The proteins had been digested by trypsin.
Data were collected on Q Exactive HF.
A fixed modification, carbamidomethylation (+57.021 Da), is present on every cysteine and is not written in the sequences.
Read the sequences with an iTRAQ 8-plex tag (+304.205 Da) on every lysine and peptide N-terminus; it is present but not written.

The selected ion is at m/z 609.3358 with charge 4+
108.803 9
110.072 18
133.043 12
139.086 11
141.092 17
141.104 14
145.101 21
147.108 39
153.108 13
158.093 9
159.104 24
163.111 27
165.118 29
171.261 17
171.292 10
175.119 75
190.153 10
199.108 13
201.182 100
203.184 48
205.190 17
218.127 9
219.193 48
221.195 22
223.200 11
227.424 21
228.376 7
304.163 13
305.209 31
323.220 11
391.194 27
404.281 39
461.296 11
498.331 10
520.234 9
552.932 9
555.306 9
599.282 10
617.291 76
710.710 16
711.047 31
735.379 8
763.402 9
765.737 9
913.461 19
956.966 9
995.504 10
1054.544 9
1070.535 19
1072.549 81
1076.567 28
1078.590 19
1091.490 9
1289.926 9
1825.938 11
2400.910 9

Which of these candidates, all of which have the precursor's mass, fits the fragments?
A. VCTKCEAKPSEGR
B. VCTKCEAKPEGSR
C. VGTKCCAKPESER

Answer: C

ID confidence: 99%
Fragment matches: 133.043: immonium C(cam); 158.093: y1-NH3; 175.119: y1; 304.163: y2; 391.194: y3; 404.281: b1; 461.296: b2; 520.234: y4; 599.282: y5-H2O; 617.291: y5